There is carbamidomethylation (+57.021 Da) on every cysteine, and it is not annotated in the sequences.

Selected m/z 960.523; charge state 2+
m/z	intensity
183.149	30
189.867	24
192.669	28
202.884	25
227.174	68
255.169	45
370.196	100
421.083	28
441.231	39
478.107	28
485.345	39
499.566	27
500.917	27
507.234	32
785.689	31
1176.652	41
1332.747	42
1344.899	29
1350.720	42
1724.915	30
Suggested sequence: (ac)-VIDAFGVGGFSLETPLKK, probability 0.35
Observed mass: 1919.031 Da
Peak identities:
b3+ 370.196
a2+ 227.174
b2+ 255.169
y13+ 1332.747
y11+ 1176.652
y4+ 485.345
b4+ 441.231

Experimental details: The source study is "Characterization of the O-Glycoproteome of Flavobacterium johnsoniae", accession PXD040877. Sample source (organism): Flavobacterium johnsoniae UW101. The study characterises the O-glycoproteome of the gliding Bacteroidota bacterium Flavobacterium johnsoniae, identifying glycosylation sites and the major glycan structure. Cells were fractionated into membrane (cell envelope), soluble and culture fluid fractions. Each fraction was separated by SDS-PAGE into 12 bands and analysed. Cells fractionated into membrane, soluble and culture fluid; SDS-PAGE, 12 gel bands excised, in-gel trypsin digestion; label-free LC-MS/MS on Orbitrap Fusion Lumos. Sample conditions: strain: UW101; material: soluble fraction; extract: SDS-PAGE gel bands, trypsin digest. Proteins were digested with trypsin. The experiment used Orbitrap Fusion Lumos as its mass spectrometer.